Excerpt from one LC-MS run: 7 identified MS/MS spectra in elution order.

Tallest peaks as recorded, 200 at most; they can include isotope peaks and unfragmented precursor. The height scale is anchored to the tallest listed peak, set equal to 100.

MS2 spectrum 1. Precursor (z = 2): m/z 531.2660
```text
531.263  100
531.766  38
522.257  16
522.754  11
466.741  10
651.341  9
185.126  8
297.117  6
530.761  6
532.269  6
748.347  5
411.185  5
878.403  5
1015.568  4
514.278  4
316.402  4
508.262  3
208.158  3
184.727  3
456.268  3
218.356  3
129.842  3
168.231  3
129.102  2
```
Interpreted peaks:
- 185.126: y1
- 514.278: y4
- 651.341: y5
- 466.741: y7^2
- 411.185: b3
- 748.347: b6
- 522.257: prec-H2O^2
- 531.263: prec^2
- 522.754: prec-H2O^2+i
- 531.766: prec^2+i
- 532.269: prec^2+2i
Candidates, best first:
- ER(+10)DHISER(+10), probability 99%
Chemical formula: C29[13C]12H68N8[15N]8O16 | Cleavages seen: 5 of 7 | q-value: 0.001 | Protein: Splicing regulatory glutamine/lysine-rich protein 1 (SREK1, Q8WXA9) | Position in protein: 422-429 | Organism: Homo sapiens | Residues whose order the peaks leave open: R2-D3, I5-S6

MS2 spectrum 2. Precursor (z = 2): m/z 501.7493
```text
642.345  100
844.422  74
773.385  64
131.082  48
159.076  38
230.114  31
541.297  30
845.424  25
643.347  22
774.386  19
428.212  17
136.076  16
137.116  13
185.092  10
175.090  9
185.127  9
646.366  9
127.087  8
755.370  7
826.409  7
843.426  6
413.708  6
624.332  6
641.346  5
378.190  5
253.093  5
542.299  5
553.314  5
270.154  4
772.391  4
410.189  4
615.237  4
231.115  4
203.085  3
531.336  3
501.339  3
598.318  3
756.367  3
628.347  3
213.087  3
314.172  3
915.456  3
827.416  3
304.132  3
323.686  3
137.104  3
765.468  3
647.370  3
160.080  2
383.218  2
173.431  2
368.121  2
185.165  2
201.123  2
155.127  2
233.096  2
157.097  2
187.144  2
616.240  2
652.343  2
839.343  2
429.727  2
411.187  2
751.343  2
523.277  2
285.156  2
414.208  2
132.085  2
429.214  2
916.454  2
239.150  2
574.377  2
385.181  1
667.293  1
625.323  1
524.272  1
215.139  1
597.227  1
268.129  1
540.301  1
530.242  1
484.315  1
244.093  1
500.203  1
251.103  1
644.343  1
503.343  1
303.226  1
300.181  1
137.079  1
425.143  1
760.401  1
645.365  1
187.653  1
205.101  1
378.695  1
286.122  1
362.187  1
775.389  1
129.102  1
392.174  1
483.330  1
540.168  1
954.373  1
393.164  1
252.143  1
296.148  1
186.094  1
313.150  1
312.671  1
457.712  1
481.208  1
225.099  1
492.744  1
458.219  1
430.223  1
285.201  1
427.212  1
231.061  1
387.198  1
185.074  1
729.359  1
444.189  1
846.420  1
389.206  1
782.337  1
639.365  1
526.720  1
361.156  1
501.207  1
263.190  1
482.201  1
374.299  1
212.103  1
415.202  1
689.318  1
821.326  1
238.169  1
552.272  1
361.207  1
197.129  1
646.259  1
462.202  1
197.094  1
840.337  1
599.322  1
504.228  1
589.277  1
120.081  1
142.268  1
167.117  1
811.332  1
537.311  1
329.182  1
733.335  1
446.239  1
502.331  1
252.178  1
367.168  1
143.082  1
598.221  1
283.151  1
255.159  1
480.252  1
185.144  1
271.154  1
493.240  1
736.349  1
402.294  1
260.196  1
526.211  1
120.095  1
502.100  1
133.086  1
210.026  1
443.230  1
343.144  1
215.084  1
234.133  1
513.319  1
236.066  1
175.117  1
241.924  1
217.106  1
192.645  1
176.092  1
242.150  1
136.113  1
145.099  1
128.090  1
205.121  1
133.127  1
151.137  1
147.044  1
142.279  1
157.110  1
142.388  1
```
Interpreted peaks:
- 185.127: y1
- 314.172: y2
- 428.212: y3
- 541.297: y4
- 642.345: y5
- 773.385: y6
- 387.198: y6^2
- 844.422: y7
- 915.456: y8
- 159.076: b2
- 230.114: b3
- 361.156: b4
- 462.202: b5
- 167.117: y1-H2O
- 411.187: y3-NH3
- 524.272: y4-NH3
- 624.332: y5-H2O
- 625.323: y5-NH3
- 312.671: y5-H2O^2
- 755.370: y6-H2O
- 378.190: y6-H2O^2
- 826.409: y7-H2O
- 413.708: y7-H2O^2
- 212.103: b3-H2O
- 343.144: b4-H2O
- 444.189: b5-H2O
- 131.082: a2
- 492.744: prec-H2O^2
- 143.082: internal AA
- 175.090: internal AM-CO
- 187.144: internal TL-CO
- 197.129: internal TL-H2O
- 203.085: internal AM
- 205.101: internal MT-CO
- 215.084: internal MT-H2O
- 215.139: internal TL
- 233.096: internal MT
- 244.093: internal NE
- 286.122: internal AMT-H2O
- 304.132: internal AMT
- 329.182: internal TLN
- 132.085: a2+i
- 160.080: b2+i
- 176.092: internal AM-CO+i
- 231.115: b3+i
- 378.695: y6-H2O^2+i
- 414.208: y7-H2O^2+i
- 429.214: y3+i
- 542.299: y4+i
- 643.347: y5+i
- 756.367: y6-H2O+i
- 774.386: y6+i
- 775.389: y6+2i
- 827.416: y7-H2O+i
- 845.424: y7+i
- 846.420: y7+2i
- 916.454: y8+i
Candidates, best first:
- SAAMTLNER(+10), probability 99%
Chemical formula: C33[13C]6H69N9[15N]4O15S | Cleavages seen: 8 of 8 | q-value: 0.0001 | Protein: Bcl-2-associated transcription factor 1 (BCLAF1, Q9NYF8) | Position in protein: 623-631 | Organism: Homo sapiens | Residues whose order the peaks leave open: none

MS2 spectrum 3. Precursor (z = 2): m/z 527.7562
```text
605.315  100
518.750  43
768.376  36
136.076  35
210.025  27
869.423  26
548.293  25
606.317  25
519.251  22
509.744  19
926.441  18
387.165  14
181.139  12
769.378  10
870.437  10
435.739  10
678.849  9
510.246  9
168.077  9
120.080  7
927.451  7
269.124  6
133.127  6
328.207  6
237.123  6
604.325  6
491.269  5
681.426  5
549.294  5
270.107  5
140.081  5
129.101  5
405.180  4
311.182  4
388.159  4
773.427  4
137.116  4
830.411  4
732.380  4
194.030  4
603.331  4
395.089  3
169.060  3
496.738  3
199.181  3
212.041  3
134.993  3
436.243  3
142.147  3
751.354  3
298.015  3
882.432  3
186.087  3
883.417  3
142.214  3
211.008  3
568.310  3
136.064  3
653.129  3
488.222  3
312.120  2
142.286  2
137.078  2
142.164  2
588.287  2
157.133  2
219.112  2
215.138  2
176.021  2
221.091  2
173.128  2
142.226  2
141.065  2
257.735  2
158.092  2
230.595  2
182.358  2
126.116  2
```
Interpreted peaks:
- 181.139: y1
- 328.207: y2
- 491.269: y3
- 548.293: y4
- 605.315: y5
- 768.376: y6
- 869.423: y7
- 926.441: y8
- 186.087: b2
- 311.182: y2-NH3
- 588.287: y5-NH3
- 751.354: y6-NH3
- 168.077: b2-H2O
- 169.060: b2-NH3
- 269.124: b3-H2O
- 270.107: b3-NH3
- 158.092: a2
- 518.750: prec-H2O^2
- 221.091: internal YG
- 120.080: F immonium
- 136.076: Y immonium
- 137.078: Y immonium+i
- 519.251: prec-H2O^2+i
- 549.294: y4+i
- 606.317: y5+i
- 769.378: y6+i
- 927.451: y8+i
Candidates, best first:
- QGTYGGYFR(+6), probability 99%
Chemical formula: C42[13C]6H65N13O14 | Cleavages seen: 8 of 8 | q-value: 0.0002 | Residues whose order the peaks leave open: none

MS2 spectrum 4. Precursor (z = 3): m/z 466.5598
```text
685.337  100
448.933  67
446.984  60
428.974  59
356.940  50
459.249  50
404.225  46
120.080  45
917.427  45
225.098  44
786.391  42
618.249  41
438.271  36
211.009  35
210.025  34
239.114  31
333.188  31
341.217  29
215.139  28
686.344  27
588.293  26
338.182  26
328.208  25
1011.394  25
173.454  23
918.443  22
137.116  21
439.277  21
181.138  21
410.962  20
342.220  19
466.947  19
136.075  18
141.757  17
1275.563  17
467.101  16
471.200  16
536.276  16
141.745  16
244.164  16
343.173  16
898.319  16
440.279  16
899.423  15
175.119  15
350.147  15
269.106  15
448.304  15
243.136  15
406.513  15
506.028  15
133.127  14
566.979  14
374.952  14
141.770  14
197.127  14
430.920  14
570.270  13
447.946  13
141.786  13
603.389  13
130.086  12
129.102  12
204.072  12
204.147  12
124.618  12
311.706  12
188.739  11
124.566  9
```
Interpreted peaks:
- 181.138: y1
- 328.208: y2
- 459.249: y3
- 588.293: y4
- 685.337: y5
- 343.173: y5^2
- 786.391: y6
- 917.427: y7
- 243.136: b2
- 570.270: y4-H2O
- 899.423: y7-H2O
- 215.139: a2
- 471.200: internal THMT
- 120.080: F immonium
- 686.344: y5+i
Candidates, best first:
- LETHMTPEMFR(+6), probability 99%
Chemical formula: C54[13C]6H94N16O18S2 | Cleavages seen: 8 of 10 | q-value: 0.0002 | Protein: ATP-dependent RNA helicase A (DHX9, Q08211) | Position in protein: 785-795 | Organism: Homo sapiens | Residues whose order the peaks leave open: L1-E2, T3-H4

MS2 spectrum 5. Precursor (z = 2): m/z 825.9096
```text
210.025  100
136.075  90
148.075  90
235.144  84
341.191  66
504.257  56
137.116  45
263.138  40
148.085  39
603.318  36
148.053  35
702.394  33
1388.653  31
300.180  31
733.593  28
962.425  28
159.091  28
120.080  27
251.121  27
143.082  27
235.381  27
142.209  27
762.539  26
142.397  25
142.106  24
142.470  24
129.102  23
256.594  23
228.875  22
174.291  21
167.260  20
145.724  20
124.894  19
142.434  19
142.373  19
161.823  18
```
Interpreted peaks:
- 341.191: y3
- 504.257: y4
- 603.318: y5
- 702.394: y6
- 1388.653: y12
- 263.138: b2
- 235.144: a2
- 136.075: Y immonium
Candidates, best first:
- VYETDNNIVVYK(+8)GE, probability 85%
Chemical formula: C67[13C]6H111N15[15N]2O26 | Cleavages seen: 5 of 13 | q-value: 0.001 | Protein: 6-pyruvoyl tetrahydrobiopterin synthase (PTS, Q03393) | Position in protein: 132-145 | Organism: Homo sapiens | Residues whose order the peaks leave open: V1-Y2, E3-I8, K12-E14

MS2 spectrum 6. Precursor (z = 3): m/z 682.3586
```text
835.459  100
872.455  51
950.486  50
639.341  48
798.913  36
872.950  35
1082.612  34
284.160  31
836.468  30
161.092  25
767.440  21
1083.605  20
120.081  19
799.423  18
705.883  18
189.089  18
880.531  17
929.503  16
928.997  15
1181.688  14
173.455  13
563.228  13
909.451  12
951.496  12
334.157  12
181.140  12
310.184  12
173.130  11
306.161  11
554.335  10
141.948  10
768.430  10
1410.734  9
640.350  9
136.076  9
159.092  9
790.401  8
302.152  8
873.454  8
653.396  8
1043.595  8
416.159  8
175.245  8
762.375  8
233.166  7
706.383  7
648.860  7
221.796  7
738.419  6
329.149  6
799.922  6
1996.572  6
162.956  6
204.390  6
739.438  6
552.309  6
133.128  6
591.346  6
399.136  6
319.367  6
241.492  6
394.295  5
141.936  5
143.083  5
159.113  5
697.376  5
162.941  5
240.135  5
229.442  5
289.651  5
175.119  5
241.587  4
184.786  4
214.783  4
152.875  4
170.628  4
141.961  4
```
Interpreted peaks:
- 181.140: y1
- 310.184: y2
- 552.309: y4
- 639.341: y5
- 738.419: y6
- 835.459: y7
- 950.486: y8
- 1082.612: y9
- 1181.688: y10
- 591.346: y10^2
- 648.860: y11^2
- 1410.734: y12
- 705.883: y12^2
- 798.913: y13^2
- 872.455: y14^2
- 928.997: y15^2
- 189.089: b2
- 697.376: y12-NH3^2
- 790.401: y13-NH3^2
- 284.160: b3-H2O
- 161.092: a2
- 306.161: internal FW-CO
- 329.149: internal NDV
- 334.157: internal FW
- 416.159: internal WND
- 563.228: internal FWND
- 120.081: F immonium
- 159.092: W immonium
- 640.350: y5+i
- 706.383: y12^2+i
- 836.468: y7+i
- 872.950: y14^2+i
- 873.454: y14^2+2i
- 929.503: y15^2+i
- 951.496: y8+i
Candidates, best first:
- TSIFWNDVK(+4)DPVSIEER(+6), probability 99%
Chemical formula: C85[13C]6H135[2H]4N23O30 | Cleavages seen: 14 of 16 | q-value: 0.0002 | Protein: Eukaryotic translation initiation factor 3 subunit B (EIF3B, P55884) | Position in protein: 316-332 | Organism: Homo sapiens | Residues whose order the peaks leave open: T1-S2, I14-E15

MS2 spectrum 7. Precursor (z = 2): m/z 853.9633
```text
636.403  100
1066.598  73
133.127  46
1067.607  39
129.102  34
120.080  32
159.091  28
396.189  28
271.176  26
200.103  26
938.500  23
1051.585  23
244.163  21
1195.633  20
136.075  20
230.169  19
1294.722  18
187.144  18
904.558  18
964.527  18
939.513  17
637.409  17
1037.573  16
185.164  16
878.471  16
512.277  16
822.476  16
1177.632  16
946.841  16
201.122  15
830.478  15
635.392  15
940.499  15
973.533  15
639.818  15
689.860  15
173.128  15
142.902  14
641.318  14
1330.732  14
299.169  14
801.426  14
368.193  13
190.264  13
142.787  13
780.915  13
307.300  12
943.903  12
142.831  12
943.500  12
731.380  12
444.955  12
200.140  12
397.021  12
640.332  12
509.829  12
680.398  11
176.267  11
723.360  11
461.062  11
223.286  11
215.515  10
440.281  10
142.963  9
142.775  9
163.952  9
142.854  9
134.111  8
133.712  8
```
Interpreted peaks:
- 636.403: y6
- 822.476: y7
- 1066.598: y9
- 1195.633: y10
- 1294.722: y11
- 200.103: b3
- 299.169: b4
- 512.277: b6
- 641.318: b7
- 133.127: y1-H2O
- 134.111: y1-NH3
- 1177.632: y10-H2O
- 396.189: b5-NH3
- 271.176: a4
- 120.080: F immonium
- 159.091: W immonium
- 637.409: y6+i
- 1067.607: y9+i
Candidates, best first:
- AAGVNVEPFWPGLFAK(+4), probability 90%
Chemical formula: C83H115[2H]4N19O20 | Cleavages seen: 7 of 15 | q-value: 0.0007 | Protein: Large ribosomal subunit protein P1 (RPLP1, P05386) | Position in protein: 34-49 | Organism: Homo sapiens | Residues whose order the peaks leave open: A1-G3, P8-F9, P11-K16

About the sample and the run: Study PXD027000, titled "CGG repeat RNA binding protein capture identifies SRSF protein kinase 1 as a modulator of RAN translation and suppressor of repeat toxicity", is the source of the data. Source species: Homo sapiens. Recorded for this sample: strain: HEK293T; material: cells; extract: FLAG pull-down of PP7-tagged RNA. Cleavage enzyme: trypsin. Spectra from Orbitrap Fusion, fragmentation method HCD.